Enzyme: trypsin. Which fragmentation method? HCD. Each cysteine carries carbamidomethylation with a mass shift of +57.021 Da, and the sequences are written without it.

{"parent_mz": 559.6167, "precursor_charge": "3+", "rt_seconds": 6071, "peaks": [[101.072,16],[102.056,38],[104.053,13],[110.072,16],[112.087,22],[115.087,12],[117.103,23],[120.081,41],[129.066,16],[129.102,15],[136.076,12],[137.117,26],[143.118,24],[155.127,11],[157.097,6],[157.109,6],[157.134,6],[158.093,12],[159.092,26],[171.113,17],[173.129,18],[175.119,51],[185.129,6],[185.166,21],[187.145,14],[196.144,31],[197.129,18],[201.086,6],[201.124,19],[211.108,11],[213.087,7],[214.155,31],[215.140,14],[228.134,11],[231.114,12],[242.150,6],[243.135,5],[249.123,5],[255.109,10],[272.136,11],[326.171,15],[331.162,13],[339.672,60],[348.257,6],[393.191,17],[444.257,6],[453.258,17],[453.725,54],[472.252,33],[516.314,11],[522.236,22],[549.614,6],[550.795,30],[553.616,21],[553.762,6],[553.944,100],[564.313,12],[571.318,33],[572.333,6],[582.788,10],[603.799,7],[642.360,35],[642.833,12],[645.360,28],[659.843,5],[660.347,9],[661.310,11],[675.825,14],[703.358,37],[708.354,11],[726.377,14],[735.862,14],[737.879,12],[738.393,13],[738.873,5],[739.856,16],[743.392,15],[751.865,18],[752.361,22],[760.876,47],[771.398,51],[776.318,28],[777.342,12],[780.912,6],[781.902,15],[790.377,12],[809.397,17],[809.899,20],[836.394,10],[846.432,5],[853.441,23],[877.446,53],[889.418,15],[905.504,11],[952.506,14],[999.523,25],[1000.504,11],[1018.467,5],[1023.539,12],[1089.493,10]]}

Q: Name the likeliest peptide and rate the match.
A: RDSIVAELDREMSR (confidence 99%)

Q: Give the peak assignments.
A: imm E = 102.056; imm M = 104.053; imm R-NH3 = 112.087; VA-CO internal = 143.118; y1-H2O = 157.109; y1-NH3 = 158.093; VA internal = 171.113; SI-CO internal = 173.129; y1 = 175.119; AE internal = 201.086; SI internal = 201.124; EL-CO internal = 215.140; EL internal = 243.135; b2-NH3 = 255.109; b2 = 272.136; y5-NH3++ = 331.162; y5++ = 339.672; y3 = 393.191; a4 = 444.257; y7++ = 453.725; b4 = 472.252; y4 = 522.236; parent-H2O+++ = 553.616; y9++ = 553.762; parent-NH3+++ = 553.944; b5 = 571.318; b6 = 642.360; b11++ = 642.833; y11++ = 659.843; y5-NH3 = 661.310; y12++ = 703.358; b12++ = 708.354; b13++ = 751.865; y13-NH3++ = 752.361; y13++ = 760.876; b7 = 771.398; y7-NH3 = 889.418; b9 = 999.523; y8-NH3 = 1018.467; y9-NH3 = 1089.493

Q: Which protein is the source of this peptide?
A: Coatomer subunit epsilon (COPE, O14579), residues 97 to 110.

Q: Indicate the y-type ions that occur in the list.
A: y1, y3, y4, y5, y7, y9, y11, y12 and y13.

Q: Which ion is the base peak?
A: Ion: parent-NH3+++. m/z: 553.944. Corresponds to the whole peptide after loss of ammonia.

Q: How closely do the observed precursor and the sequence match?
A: -1.7 ppm, based on a calculated m/z of 559.6177.